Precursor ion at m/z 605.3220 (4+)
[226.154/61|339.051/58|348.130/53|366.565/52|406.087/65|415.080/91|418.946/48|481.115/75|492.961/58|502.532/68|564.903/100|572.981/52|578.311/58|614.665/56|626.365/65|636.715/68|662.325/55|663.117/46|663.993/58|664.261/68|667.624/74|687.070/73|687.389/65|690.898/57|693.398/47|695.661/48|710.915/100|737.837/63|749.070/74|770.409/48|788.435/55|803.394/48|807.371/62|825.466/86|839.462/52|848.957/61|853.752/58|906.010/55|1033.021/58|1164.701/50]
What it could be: {"(+42.01)-MDAIHLGMSSAPLVKHTNGVGLK": 0.50, "something unlisted": 0.50}
Precursor neutral mass: 2417.259 Da
Fragment assignments:
y14++ 710.915
y8+ 825.466
y22+++ 749.070
y17-H2O++ 839.462

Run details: Sampled organism(s): Mus musculus. The sample: material: kidney; extract: endogenous peptide extract. The peptides were measured without protease digestion. Measurements were performed with timsTOF HT as the instrument.